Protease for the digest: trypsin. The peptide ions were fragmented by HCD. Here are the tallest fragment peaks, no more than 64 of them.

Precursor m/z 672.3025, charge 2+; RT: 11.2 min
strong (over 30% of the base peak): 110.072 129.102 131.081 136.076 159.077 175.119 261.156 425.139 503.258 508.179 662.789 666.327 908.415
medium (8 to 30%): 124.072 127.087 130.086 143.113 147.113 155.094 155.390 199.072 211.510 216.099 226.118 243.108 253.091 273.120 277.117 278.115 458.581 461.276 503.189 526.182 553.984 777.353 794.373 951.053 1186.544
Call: SAGGYNQYNQNK - 99%
Molecular formula: C56H82N18O21; Calculated monoisotopic mass: 1342.5902 Da; Precursor mass error: +0.2 ppm; Explained intensity: 60%; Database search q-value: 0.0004; Residues the ladder does not order: S1-A2, N9-Q10
Labelled peaks: y(1) at 147.113, y(2) at 261.156, y(4) at 503.258, y(5) at 666.327, y(6) at 794.373, y(7) at 908.415, b(2) at 159.077, b(3) at 216.099, b(4) at 273.120, y(1)-H2O at 129.102, y(1)-NH3 at 130.086, y(6)-NH3 at 777.353, a(2) at 131.081, internal-NQ at 243.108, internal-YN at 278.115, Y immonium at 136.076